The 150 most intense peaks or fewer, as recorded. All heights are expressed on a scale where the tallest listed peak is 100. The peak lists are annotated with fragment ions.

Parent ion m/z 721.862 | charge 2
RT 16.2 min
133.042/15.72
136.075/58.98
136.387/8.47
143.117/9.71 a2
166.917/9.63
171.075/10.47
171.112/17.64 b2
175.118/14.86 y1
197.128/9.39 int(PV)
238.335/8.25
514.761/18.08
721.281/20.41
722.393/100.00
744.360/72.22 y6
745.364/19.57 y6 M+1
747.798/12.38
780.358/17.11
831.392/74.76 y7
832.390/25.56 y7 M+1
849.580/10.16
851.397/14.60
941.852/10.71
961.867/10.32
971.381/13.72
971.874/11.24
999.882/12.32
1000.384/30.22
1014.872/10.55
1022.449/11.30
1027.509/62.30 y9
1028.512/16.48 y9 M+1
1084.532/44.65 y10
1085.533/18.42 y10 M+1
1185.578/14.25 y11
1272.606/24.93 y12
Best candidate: VASTGPVSPEQSQR (confident, 99%)
PTMs: none
Formula: C59H99N19O23
Cleavages seen: 7 of 13
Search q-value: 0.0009
Source protein: Protein scribble homolog (LOC116293185, A0A6P8HJ82)
Precursor neutral mass: 1441.709 Da

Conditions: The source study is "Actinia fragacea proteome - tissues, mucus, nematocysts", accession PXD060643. This sample is of Actinia fragacea origin. Peptides were generated by digestion with trypsin. Acquisition instrument: Q Exactive HF.